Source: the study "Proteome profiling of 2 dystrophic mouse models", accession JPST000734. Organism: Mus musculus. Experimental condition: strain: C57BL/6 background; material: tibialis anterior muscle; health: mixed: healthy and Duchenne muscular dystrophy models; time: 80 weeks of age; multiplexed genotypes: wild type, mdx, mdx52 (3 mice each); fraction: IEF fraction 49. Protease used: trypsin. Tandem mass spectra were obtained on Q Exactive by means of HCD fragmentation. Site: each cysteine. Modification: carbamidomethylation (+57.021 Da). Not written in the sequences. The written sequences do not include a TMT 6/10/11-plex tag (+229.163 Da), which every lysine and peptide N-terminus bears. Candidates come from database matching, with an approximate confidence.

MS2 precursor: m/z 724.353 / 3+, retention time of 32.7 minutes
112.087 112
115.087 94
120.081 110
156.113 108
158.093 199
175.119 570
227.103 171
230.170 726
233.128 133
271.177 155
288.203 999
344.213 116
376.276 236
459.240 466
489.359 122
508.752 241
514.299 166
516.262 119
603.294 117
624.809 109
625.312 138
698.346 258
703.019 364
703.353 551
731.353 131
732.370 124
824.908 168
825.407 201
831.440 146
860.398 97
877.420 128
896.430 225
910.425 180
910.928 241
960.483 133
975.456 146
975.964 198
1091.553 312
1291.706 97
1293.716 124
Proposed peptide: NDGSQERPYFM[Oxidation]SPELR (very high, 98%)
Mods: oxidation on M11; Formula: C90[13C]4H144N25[15N]O31S; Calculated mass: 2170.0316 Da; Explained intensity: 66%; Bonds covered: 10 of 15; Protein: Choline transporter-like protein (Slc44a2, A0A1L1SU40); Residues: 136-151; Neutral mass: 2170.037 Da
Annotation:
112.087 → R-NH3 immonium
120.081 → F immonium
158.093 → y1-NH3
175.119 → y1
227.103 → int. PE
230.170 → intact tag
271.177 → y2-NH3
288.203 → y2
344.213 → b1
459.240 → b2
508.752 → b7++
514.299 → y4
516.262 → b3
603.294 → b4
703.019 → parent-CH4SO+++
703.353 → a5
731.353 → b5
831.440 → y7-CH4SO
860.398 → b6
877.420 → y7-H2O
1091.553 → y9-CH4SO